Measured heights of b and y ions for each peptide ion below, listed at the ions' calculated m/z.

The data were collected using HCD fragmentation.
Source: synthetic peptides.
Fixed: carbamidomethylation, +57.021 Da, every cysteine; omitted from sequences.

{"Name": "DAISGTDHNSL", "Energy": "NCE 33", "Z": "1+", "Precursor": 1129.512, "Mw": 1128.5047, "ions": [[187.071, 90, "b2"], [300.155, 220, "b3"], [333.177, 70, "y3"], [387.187, 160, "b4"], [470.236, 999, "y4"], [545.257, 70, "b6"], [585.263, 360, "y5"], [660.284, 130, "b7"], [686.310, 150, "y6"], [743.332, 490, "y7"], [797.342, 949, "b8"], [830.364, 769, "y8"], [911.385, 869, "b9"], [943.448, 200, "y9"], [998.417, 420, "b10"], [1014.485, 200, "y10"]]}

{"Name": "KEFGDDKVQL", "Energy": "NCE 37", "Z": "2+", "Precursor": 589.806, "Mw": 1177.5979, "ions": [[132.102, 208, "y1"], [258.145, 375, "b2"], [260.160, 333, "y2"], [359.229, 42, "y3"], [405.213, 291, "b3"], [460.230, 125, "b8^2+"], [462.235, 83, "b4"], [487.324, 167, "y4"], [524.259, 42, "b9^2+"], [577.262, 333, "b5"], [602.351, 125, "y5"], [692.289, 999, "b6"], [820.384, 458, "b7"], [919.452, 291, "b8"], [921.468, 208, "y8"], [1050.510, 83, "y9"]]}

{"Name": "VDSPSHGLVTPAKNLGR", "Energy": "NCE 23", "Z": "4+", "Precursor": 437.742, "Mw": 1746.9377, "ions": [[215.103, 160, "b2"], [294.185, 10, "y5^2+"], [302.135, 20, "b3"], [378.230, 110, "y7^2+"], [421.582, 50, "y12^3+"], [428.754, 50, "y8^2+"], [450.593, 50, "y13^3+"], [459.267, 60, "y4"], [478.288, 10, "y9^2+"], [482.944, 350, "y14^3+"], [506.275, 80, "b15^3+"], [511.955, 879, "y15^3+"], [534.830, 10, "y10^2+"], [550.297, 999, "y16^3+"], [563.341, 90, "y11^2+"], [587.362, 30, "y5"], [631.870, 40, "y12^2+"], [658.399, 20, "y6"], [675.386, 70, "y13^2+"], [723.912, 60, "y14^2+"], [755.452, 60, "y7"], [793.384, 20, "b8"]]}

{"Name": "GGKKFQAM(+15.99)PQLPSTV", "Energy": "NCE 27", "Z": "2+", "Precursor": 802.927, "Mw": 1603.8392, "ions": [[219.134, 110, "y2"], [243.145, 30, "b3"], [306.166, 40, "y3"], [371.240, 50, "b4"], [403.219, 999, "y4"], [432.723, 10, "b8^2+"], [516.303, 130, "y5"], [518.309, 50, "b5"], [545.279, 90, "b10^2+"], [601.821, 240, "b11^2+"], [646.367, 70, "b6"], [650.348, 70, "b12^2+"], [693.864, 100, "b13^2+"], [717.404, 100, "b7"], [741.414, 360, "y7"], [744.387, 140, "b14^2+"], [864.440, 390, "b8"], [888.450, 40, "y8"], [959.487, 20, "y9"], [961.492, 20, "b9"], [1089.551, 80, "b10"], [1202.635, 649, "b11"], [1234.614, 20, "y11"]]}

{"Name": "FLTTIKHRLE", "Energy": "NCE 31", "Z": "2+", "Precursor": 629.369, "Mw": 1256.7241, "ions": [[148.060, 460, "y1"], [261.160, 390, "b2"], [341.703, 40, "y5^2+"], [362.207, 120, "b3"], [398.245, 50, "y6^2+"], [417.246, 230, "y3"], [448.769, 220, "y7^2+"], [463.255, 90, "b4"], [499.301, 999, "b8^2+"], [554.305, 659, "y4"], [555.835, 440, "y9^2+"], [682.399, 719, "y5"], [795.484, 300, "y6"], [896.531, 320, "y7"], [997.579, 659, "y8"]]}

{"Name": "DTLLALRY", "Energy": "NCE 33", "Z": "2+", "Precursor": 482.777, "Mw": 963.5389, "ions": [[182.081, 80, "y1"], [217.082, 240, "b2"], [330.166, 110, "b3"], [338.182, 70, "y2"], [451.266, 220, "y3"], [522.303, 999, "y4"], [635.388, 999, "y5"], [748.472, 470, "y6"]]}

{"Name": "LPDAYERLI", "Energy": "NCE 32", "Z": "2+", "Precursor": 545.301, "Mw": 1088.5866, "ions": [[132.102, 30, "y1"], [211.144, 70, "b2"], [245.186, 20, "y2"], [326.171, 50, "b3"], [397.208, 20, "b4"], [401.287, 70, "y3"], [423.211, 70, "b7^2+"], [479.753, 80, "b8^2+"], [488.759, 999, "y8^2+"], [530.330, 170, "y4"], [693.393, 310, "y5"], [764.430, 579, "y6"], [845.415, 30, "b7"], [879.457, 999, "y7"], [958.499, 10, "b8"], [976.510, 380, "y8"]]}

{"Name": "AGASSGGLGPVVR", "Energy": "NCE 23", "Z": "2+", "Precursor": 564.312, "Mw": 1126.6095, "ions": [[129.066, 80, "b2"], [175.119, 140, "y1"], [200.103, 210, "b3"], [274.187, 80, "y2"], [287.135, 240, "b4"], [374.167, 160, "b5"], [377.732, 10, "y8^2+"], [421.248, 30, "y9^2+"], [431.188, 80, "b6"], [464.764, 250, "y10^2+"], [470.309, 260, "y4"], [488.210, 60, "b7"], [500.283, 170, "y11^2+"], [527.330, 999, "y5"], [528.793, 100, "y12^2+"], [601.294, 280, "b8"], [640.414, 170, "y6"], [658.315, 90, "b9"], [697.436, 350, "y7"], [754.457, 739, "y8"], [841.489, 529, "y9"], [854.437, 40, "b11"], [928.521, 230, "y10"], [953.505, 50, "b12"], [999.558, 20, "y11"]]}

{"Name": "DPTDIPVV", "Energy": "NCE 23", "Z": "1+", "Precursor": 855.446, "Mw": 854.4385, "ions": [[314.135, 30, "b3"], [314.207, 340, "y3"], [427.292, 40, "y4"], [429.162, 390, "b4"], [542.246, 999, "b5"], [639.298, 40, "b6"], [738.367, 90, "b7"]]}

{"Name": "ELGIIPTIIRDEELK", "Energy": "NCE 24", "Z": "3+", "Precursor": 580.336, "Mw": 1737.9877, "ions": [[147.113, 10, "y1"], [243.134, 60, "b2"], [260.197, 30, "y2"], [300.155, 20, "b3"], [413.239, 10, "b4"], [558.817, 10, "y9^2+"], [607.343, 999, "y10^2+"], [663.885, 639, "y11^2+"], [720.427, 30, "y12^2+"], [748.938, 390, "y13^2+"]]}

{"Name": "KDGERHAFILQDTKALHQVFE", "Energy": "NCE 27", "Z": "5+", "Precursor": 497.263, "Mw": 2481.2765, "ions": [[148.060, 828, "y1"], [295.129, 171, "y2"], [362.180, 24, "b6^2+"], [397.699, 122, "b7^2+"], [432.567, 49, "b11^3+"], [470.909, 73, "b12^3+"], [471.233, 414, "b8^2+"], [504.592, 24, "b13^3+"], [527.775, 560, "b9^2+"], [536.793, 219, "y9^2+"], [584.317, 317, "b10^2+"], [594.306, 49, "y10^2+"], [648.346, 122, "b11^2+"], [654.350, 999, "b17^3+"], [658.336, 73, "y11^2+"], [697.036, 463, "b18^3+"], [705.860, 341, "b12^2+"], [714.878, 24, "y12^2+"], [730.059, 219, "b19^3+"], [756.384, 49, "b13^2+"]]}

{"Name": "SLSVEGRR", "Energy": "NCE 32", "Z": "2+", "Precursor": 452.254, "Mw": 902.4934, "ions": [[175.119, 999, "y1"], [201.123, 934, "b2"], [259.146, 82, "y4^2+"], [288.155, 328, "b3"], [308.680, 180, "y5^2+"], [352.196, 852, "y6^2+"], [387.224, 65, "b4"], [388.242, 360, "y3"], [408.738, 475, "y7^2+"], [517.284, 393, "y4"], [616.353, 197, "y5"], [703.385, 786, "y6"], [729.389, 213, "b7"]]}